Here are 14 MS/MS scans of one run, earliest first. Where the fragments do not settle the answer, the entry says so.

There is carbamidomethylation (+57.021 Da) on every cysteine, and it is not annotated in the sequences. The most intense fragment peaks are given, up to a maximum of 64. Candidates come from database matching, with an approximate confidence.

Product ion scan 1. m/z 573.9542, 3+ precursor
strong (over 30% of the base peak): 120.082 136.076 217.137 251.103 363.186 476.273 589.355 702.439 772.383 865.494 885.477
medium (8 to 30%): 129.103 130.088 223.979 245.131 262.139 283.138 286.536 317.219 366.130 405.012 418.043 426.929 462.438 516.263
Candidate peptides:
1) DYSVAGEILEYYGIK | very likely, 90%
Chemical formula: C80H118N16O26 | Monoisotopic mass: 1718.8403 Da | Precursor error: +0.3 ppm | Precursor neutral mass: 1718.841 Da
Ion assignments: 317.219 = y(3), 772.383 = y(6), 885.477 = y(7), 366.130 = b(3), 129.103 = y(1)-H2O, 130.088 = y(1)-NH3, 251.103 = a(2), 136.076 = imm. Y

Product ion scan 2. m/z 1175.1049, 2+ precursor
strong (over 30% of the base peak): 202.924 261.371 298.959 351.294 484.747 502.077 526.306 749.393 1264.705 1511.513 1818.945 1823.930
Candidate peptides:
1) GVAANLEEDSVGVIVFGFGNNIK | toss-up, 60%
Precursor neutral mass: 2348.195 Da
Ion assignments: 749.393 = y(7), 1264.705 = y(12), 1823.930 = y(17), 526.306 = b(6)

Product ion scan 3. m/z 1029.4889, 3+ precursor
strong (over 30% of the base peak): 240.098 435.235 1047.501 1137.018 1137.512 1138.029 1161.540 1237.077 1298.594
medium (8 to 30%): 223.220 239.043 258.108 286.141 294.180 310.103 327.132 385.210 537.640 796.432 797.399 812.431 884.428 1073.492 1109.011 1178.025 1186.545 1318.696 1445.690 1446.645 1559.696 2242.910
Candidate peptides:
1) GVEQSLTVGAYFFQNFHNYSTNFPYR | very likely, 90%
Chemical formula: C144H196N36O41 | Monoisotopic mass: 3085.4359 Da | Precursor error: +2.9 ppm | Precursor neutral mass: 3085.445 Da
Ion assignments: 435.235 = y(3), 797.399 = y(6), 884.428 = y(7), 1047.501 = y(8), 1161.540 = y(9), 1298.594 = y(10), 1559.696 = y(12), 1137.018 = y(18)++, 1186.545 = y(19)++, 1237.077 = y(20)++, 286.141 = b(3), 1178.025 = y(19)-NH3++, 796.432 = b(8)-H2O, 240.098 = int(EQ-H2O), 258.108 = int(EQ), 1137.512 = y(18)++ isotope

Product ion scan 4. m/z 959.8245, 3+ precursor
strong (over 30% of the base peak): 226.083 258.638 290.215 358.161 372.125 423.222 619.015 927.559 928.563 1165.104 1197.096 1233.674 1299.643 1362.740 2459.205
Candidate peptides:
1) EDLKPM(ox)AWGAISSLEGASHFVIYLAR | long shot, 30%
2) EDLKPM(ox)AWGALSSLEGASHFVIYLAR | long shot, 30%
Mass alone cannot separate the I and L versions.
Precursor neutral mass: 2876.452 Da
Ion assignments under the best match: 1233.674 = y(11), 1362.740 = y(12), 358.161 = b(3)

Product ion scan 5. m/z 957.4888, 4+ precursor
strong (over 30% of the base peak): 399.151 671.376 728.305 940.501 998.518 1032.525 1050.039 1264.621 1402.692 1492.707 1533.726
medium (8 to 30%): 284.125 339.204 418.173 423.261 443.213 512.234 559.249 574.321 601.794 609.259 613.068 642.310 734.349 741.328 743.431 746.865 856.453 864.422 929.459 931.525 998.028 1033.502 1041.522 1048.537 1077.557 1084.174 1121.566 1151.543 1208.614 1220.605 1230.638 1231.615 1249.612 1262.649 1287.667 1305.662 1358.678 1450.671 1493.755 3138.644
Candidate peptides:
1) TLNPQIAQVFISHEQGSFTPVMNGGGGQFITFYIK | toss-up, 60%
Precursor neutral mass: 3825.926 Da
Ion assignments: 423.261 = y(3), 671.376 = y(5), 931.525 = y(7), 1230.638 = y(11), 1287.667 = y(12), 1032.525 = y(19)++, 1050.039 = b(19)++, 1249.612 = y(23)-NH3++, 1041.522 = b(19)-NH3++, 339.204 = int(PQI)

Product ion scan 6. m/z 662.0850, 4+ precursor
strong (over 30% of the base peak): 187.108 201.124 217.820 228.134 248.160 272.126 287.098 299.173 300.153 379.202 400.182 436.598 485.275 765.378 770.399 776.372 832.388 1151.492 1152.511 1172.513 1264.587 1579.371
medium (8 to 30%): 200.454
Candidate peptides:
1) SVLNAIDGVINDGIIHDEYDIMTK | very likely, 90%
Chemical formula: C115H185N29O40S | Monoisotopic mass: 2644.3054 Da | Precursor error: +2.1 ppm | Precursor neutral mass: 2644.311 Da
Ion assignments: 248.160 = y(2), 379.202 = y(3), 1151.492 = y(9), 1264.587 = y(10), 832.388 = y(14)++, 187.108 = b(2), 485.275 = b(5), 770.399 = b(8), 228.134 = int(LN), 272.126 = int(DGV), 287.098 = int(NDG), 299.173 = int(LNA), 300.153 = int(AID), 400.182 = int(INDG)

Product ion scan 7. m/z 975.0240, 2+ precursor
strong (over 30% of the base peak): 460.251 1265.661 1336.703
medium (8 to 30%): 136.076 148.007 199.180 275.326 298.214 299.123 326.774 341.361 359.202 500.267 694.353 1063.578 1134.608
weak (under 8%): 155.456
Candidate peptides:
1) LIADSIAMFEATLITPSR | very likely, 90%
Chemical formula: C87H145N21O27S | Monoisotopic mass: 1948.0339 Da | Precursor error: -0.3 ppm | Precursor neutral mass: 1948.033 Da
Ion assignments: 359.202 = y(3), 460.251 = y(4), 1134.608 = y(10), 1265.661 = y(11), 1336.703 = y(12), 298.214 = b(3), 500.267 = b(5), 199.180 = a(2)

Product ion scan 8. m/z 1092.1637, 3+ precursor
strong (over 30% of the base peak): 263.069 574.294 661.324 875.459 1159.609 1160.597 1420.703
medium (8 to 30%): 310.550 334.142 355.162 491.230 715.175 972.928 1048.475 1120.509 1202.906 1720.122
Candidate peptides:
1) DM(ox)VGDYFTFEQDYLNNFGNLTLSGQNQK | toss-up, 60%
Precursor neutral mass: 3273.469 Da
Ion assignments: 574.294 = y(5), 661.324 = y(6), 875.459 = y(8), 1159.609 = y(11), 1420.703 = y(13), 263.069 = b(2), 355.162 = b(4)-CH4SO, 334.142 = a(3)

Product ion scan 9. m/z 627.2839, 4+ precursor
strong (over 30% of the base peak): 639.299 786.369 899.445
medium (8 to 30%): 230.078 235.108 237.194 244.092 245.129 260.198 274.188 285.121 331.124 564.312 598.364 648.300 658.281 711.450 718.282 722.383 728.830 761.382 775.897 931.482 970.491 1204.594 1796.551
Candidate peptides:
1) DNTPGCTLEAQDFSALFSEFEK | very likely, 90%
Chemical formula: C109H160N26O40S | Monoisotopic mass: 2505.1006 Da | Precursor error: +2.4 ppm | Precursor neutral mass: 2505.106 Da
Ion assignments: 639.299 = y(5), 786.369 = y(6), 899.445 = y(7), 970.491 = y(8), 1204.594 = y(10), 230.078 = b(2), 331.124 = b(3), 235.108 = int(FS), 244.092 = int(QD)

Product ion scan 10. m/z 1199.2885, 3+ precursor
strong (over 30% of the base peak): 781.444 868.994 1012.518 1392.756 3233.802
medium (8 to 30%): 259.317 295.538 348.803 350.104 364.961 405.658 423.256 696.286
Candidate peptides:
1) AEIM(ox)DLLSPIGGVYQAGTLSGNPLAVCAGLSTLYK | toss-up, 60%
Precursor neutral mass: 3594.844 Da
Ion assignments: 423.256 = y(3), 781.444 = y(7), 1012.518 = y(9), 1392.756 = y(13)

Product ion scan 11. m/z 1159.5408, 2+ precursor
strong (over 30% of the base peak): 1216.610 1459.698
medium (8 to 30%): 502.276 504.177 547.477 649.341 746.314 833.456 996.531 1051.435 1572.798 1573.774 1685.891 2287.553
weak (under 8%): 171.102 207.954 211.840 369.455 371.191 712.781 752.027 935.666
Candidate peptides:
1) MDEQELINEGYYAIFGAAGAR | very likely, 90%
Chemical formula: C102H152N26O34S | Monoisotopic mass: 2317.0685 Da | Precursor error: -0.6 ppm | Precursor neutral mass: 2317.067 Da
Ion assignments: 502.276 = y(6), 649.341 = y(7), 833.456 = y(9), 996.531 = y(10), 1216.610 = y(12), 1459.698 = y(14), 1572.798 = y(15), 1685.891 = y(16), 504.177 = b(4), 746.314 = b(6), 371.191 = int(QEL)

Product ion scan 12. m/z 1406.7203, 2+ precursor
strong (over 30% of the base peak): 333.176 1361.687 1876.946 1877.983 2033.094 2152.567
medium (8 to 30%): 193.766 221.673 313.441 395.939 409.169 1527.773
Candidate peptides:
1) LVSSDFISSPFSAIVIDDQIMTIGEK | toss-up, 60%
Precursor neutral mass: 2811.426 Da
Ion assignments: 333.176 = y(3), 1361.687 = y(12), 1876.946 = y(17)

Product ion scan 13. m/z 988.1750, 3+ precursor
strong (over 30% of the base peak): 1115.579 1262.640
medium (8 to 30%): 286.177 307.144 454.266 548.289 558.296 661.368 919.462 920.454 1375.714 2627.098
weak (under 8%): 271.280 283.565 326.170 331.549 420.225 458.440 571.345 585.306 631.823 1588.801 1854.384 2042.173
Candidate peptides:
1) TALVSVMWANNETGLIFPVEEIGAICK | very likely, 90%
Chemical formula: C133H212N32O40S2 | Monoisotopic mass: 2961.4980 Da | Precursor error: +1.7 ppm | Precursor neutral mass: 2961.503 Da
Ion assignments: 307.144 = y(2), 420.225 = y(3), 548.289 = y(5), 661.368 = y(6), 919.462 = y(8), 1115.579 = y(10), 558.296 = y(10)++, 1262.640 = y(11), 631.823 = y(11)++, 1375.714 = y(12), 286.177 = b(3), 571.345 = b(6), 454.266 = b(5)-H2O, 326.170 = int(PVE)

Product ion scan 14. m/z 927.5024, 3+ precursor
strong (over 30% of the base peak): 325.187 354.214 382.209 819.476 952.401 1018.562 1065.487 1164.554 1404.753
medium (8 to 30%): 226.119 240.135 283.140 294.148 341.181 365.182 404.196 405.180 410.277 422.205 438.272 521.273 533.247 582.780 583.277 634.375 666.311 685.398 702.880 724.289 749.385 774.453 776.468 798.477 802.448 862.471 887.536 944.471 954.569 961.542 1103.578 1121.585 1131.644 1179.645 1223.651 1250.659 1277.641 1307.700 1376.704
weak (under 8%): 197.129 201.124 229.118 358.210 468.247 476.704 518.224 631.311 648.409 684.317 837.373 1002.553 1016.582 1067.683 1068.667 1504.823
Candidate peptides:
1) ANPVPINIPIGAEDTFIGVIDLVQM(ox)K | very likely, 90%
Chemical formula: C126H206N30O38S | Monoisotopic mass: 2779.4830 Da | Precursor error: +0.9 ppm | Precursor neutral mass: 2779.485 Da
Ion assignments: 294.148 = y(2), 422.205 = y(3), 521.273 = y(4), 749.385 = y(6), 862.471 = y(7), 961.542 = y(8), 1018.562 = y(9), 1131.644 = y(10), 283.140 = b(3), 382.209 = b(4), 819.476 = b(8), 358.210 = y(3)-CH4SO, 404.196 = y(3)-H2O, 405.180 = y(3)-NH3, 798.477 = y(7)-CH4SO, 954.569 = y(9)-CH4SO, 365.182 = b(4)-NH3, 802.448 = b(8)-NH3, 354.214 = a(4), 325.187 = int(PIN), 438.272 = int(PINI), 468.247 = int(PIGAE), 648.409 = int(PINIPI)

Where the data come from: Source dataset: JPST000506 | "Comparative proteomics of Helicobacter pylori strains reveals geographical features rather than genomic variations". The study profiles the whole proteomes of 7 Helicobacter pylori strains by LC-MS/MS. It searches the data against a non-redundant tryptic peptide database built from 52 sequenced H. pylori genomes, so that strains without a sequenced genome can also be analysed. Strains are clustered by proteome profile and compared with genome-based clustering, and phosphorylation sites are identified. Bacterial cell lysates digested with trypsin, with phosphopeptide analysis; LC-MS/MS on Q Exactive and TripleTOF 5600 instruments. Conditions of this sample: organism: Helicobacter pylori. Cleavage enzyme: trypsin.